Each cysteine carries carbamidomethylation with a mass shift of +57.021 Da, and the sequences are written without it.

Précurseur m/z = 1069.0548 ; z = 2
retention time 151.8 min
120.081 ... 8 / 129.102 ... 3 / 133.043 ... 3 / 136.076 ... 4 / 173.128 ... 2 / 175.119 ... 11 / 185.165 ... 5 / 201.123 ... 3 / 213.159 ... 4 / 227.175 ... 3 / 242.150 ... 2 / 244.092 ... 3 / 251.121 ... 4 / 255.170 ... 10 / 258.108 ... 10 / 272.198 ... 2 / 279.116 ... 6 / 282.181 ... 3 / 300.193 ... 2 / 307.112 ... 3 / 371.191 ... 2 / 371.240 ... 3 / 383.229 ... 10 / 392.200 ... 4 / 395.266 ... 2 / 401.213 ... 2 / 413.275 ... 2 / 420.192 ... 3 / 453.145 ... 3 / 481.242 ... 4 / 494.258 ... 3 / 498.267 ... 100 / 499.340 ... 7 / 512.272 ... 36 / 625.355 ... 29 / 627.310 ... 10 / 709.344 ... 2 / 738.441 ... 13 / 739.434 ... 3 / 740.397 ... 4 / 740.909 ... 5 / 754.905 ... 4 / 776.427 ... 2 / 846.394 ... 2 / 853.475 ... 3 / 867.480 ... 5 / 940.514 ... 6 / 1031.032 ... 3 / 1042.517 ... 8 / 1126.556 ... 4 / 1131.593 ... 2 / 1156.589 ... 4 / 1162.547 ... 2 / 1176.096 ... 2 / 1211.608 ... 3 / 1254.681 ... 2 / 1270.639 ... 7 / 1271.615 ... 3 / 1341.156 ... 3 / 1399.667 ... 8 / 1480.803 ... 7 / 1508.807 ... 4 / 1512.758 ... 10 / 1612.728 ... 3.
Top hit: [+27.9949]-LLQEILENSESLLEPPER
Reliability: 0.90
Modifications: formylation on the N-terminus; Elemental formula: C93H153N23O34; Calculated mass: 2136.0950 Da; Precursor mass error: +0.0 ppm; Explained intensity: 69%; Source protein: Junctophilin-2 (Jph2, Q9ET78); Position in protein: 432-449; Species: Mus musculus; Measured neutral mass: 2136.095 Da; Stretches of unproven order: L1-L2, S9-E10, P16-E17
Marked peaks: internal SL-CO = 173.128 | y(1) = 175.119 | internal SL = 201.123 | a(2) = 227.175 | internal LQ = 242.150 | internal EN = 244.092 | b(2) = 255.170 | internal QE = 258.108 | internal LQE = 371.191 | b(3) = 383.229 | y(3) = 401.213 | y(4)-NH3 = 481.242 | b(4)-H2O = 494.258 | y(4) = 498.267 | b(4) = 512.272 | b(5) = 625.355 | y(5) = 627.310 | b(6) = 738.441 | y(6) = 740.397 | y(7) = 853.475 | b(7) = 867.480 | y(8) = 940.514 | y(10) = 1156.589 | y(11) = 1270.639 | y(12) = 1399.667 | y(13) = 1512.758

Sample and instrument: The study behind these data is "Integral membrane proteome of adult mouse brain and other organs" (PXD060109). Source species: Mus musculus. Label-free quantitative proteomics of integral membrane fractions from brain and other organs of adult wild-type mice, used to compare the abundance of calcium transport systems (PMCA, NCX, SERCA) across tissues. There is one run per tissue. Sample details: genotype: wild type; material: skeletal muscle; extract: integral membrane fraction (carbonate-extracted); time: adult. enzyme=trypsin.